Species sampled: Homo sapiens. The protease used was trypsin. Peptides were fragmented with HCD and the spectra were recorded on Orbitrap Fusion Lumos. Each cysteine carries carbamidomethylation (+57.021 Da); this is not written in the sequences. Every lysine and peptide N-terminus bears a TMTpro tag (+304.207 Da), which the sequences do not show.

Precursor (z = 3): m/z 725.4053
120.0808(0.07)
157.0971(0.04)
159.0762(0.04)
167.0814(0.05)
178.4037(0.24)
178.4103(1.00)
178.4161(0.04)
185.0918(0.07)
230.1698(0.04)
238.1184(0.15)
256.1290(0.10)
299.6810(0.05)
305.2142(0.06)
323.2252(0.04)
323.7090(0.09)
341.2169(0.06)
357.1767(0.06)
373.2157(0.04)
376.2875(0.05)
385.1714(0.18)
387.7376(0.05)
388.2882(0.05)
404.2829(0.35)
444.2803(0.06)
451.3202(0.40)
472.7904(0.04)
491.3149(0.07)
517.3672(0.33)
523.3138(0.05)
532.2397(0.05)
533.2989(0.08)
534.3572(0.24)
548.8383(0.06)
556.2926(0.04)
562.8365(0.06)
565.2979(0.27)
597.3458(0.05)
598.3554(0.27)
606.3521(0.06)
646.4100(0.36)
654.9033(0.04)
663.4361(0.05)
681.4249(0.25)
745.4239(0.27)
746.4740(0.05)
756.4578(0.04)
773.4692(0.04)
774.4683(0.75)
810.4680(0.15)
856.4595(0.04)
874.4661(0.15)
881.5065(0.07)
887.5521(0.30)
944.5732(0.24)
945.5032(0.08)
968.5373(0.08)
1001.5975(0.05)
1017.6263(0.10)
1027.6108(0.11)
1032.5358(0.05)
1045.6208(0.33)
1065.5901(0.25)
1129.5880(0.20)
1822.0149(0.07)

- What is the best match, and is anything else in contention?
  VIEQLGTPSAEFM[Oxidation]K, 0.99

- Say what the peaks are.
  120.0808 imm F, 157.0971 int PS-CO, 159.0762 int GT, 167.0814 int PS-H2O, 185.0918 int PS, 238.1184 int GTP-H2O, 256.1290 int GTP, 299.6810 y2++, 305.2142 whole tag, 341.2169 y3-CH4SO++, 357.1767 int TPSA, 373.2157 y3++, 376.2875 a1+, 385.1714 int PSAE, 404.2829 b1+, 451.3202 y1+, 517.3672 b2+, 532.2397 int PSAEF, 533.2989 y7-CH4SO++, 534.3572 y2-CH4SO+, 556.2926 y7-H2O++, 565.2979 y7++, 598.3554 y2+, 646.4100 b3+, 681.4249 y3-CH4SO+, 745.4239 y3+, 746.4740 a4+, 756.4578 b4-H2O+, 774.4683 b4+, 810.4680 y4-CH4SO+, 856.4595 y4-H2O+, 874.4661 y4+, 881.5065 y5-CH4SO+, 887.5521 b5+, 944.5732 b6+, 945.5032 y5+, 968.5373 y6-CH4SO+, 1017.6263 a7+, 1027.6108 b7-H2O+, 1032.5358 y6+, 1045.6208 b7+, 1065.5901 y7-CH4SO+, 1129.5880 y7+

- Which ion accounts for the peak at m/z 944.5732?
  m/z 944.5732 represents b6+, namely the first 6 residues (VIEQLG), charge 1+.